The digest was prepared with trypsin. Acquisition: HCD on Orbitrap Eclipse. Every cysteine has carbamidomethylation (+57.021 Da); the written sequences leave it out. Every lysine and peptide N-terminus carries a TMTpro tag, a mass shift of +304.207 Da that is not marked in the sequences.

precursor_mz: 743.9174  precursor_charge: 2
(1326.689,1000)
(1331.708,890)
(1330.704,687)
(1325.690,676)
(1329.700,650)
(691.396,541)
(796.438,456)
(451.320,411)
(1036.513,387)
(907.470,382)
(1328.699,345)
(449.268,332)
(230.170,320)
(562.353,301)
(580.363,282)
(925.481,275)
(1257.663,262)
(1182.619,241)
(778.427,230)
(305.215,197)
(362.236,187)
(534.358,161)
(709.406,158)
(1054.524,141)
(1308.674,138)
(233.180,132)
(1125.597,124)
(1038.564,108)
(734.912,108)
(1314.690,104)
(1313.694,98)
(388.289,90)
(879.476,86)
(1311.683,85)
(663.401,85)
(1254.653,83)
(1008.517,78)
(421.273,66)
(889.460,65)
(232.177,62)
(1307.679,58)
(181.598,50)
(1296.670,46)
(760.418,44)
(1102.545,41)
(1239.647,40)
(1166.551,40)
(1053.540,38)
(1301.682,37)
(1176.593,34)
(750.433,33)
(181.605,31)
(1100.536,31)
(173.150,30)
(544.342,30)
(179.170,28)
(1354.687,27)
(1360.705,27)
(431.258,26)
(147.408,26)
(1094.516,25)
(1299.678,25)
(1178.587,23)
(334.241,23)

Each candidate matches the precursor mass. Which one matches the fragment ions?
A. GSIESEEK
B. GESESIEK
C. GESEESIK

A, i.e. GSIESEEK. Match counts for b and y ions: 14 for A, 6 for B and 4 for C.

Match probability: 99%
Fragment annotation: [(451.320, "y1"), (580.363, "y2"), (709.406, "y3"), (796.438, "y4"), (925.481, "y5"), (1038.564, "y6"), (1125.597, "y7"), (362.236, "b1"), (449.268, "b2"), (562.353, "b3"), (691.396, "b4"), (778.427, "b5"), (907.470, "b6"), (1036.513, "b7"), (431.258, "b2-H2O"), (544.342, "b3-H2O"), (760.418, "b5-H2O"), (889.460, "b6-H2O"), (334.241, "a1"), (421.273, "a2"), (534.358, "a3"), (663.401, "a4"), (750.433, "a5"), (879.476, "a6"), (1008.517, "a7"), (734.912, "p-H2O^2"), (305.215, "tag ion")]